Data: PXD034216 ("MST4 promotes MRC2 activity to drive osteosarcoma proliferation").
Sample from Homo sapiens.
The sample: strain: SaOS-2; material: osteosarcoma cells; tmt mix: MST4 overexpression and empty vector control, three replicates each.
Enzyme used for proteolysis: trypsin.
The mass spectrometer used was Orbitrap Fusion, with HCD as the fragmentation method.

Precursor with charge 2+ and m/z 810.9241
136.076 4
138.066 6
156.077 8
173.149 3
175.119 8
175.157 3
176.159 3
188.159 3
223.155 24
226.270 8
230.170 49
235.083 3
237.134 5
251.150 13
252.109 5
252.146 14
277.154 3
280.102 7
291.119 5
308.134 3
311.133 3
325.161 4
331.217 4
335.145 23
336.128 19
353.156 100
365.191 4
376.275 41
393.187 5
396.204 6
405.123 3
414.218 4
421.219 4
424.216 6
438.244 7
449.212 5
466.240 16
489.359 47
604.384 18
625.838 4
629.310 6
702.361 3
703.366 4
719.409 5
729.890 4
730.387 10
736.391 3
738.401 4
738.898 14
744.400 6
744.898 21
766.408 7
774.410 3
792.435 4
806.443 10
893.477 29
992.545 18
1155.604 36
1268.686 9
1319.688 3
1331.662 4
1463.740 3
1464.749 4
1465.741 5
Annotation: {"y1 +K[TMT6plex]": 376.275, "y2 +I": 489.359, "y3 +D": 604.384, "y4 +D": 719.409, "y5 +S": 806.443, "y6 +S": 893.477, "y7 +V": 992.545, "y8 +Y": 1155.604, "y9 +I": 1268.686, "b3 +TNH": 353.156, "b4 +I": 466.240, "y9-H2O^2+": 625.838, "b3-H2O": 335.145, "b3-NH3": 336.128, "b4-NH3": 449.212, "a3": 325.161, "a4": 438.244, "HI-CO internal": 223.155, "HI internal": 251.150, "NH internal": 252.109, "IY internal": 277.154, "NHI internal": 365.191, "SSDD internal": 405.123, "Imm-Y": 136.076, "cleaved tag": 230.170}
Putative peptide: TNHIYVSSDDIK[TMT6plex] (99%)
Chemical formula: C68[13C]4H114N17[15N]O24 | Monoisotopic mass: 1619.8358 Da | Precursor error: -1.3 ppm | Intensity explained: 69% | Protein match: Pre-mRNA-processing-splicing factor 8 (PRPF8, Q6P2Q9) | Position in protein: 2087-2098 | Organism: Homo sapiens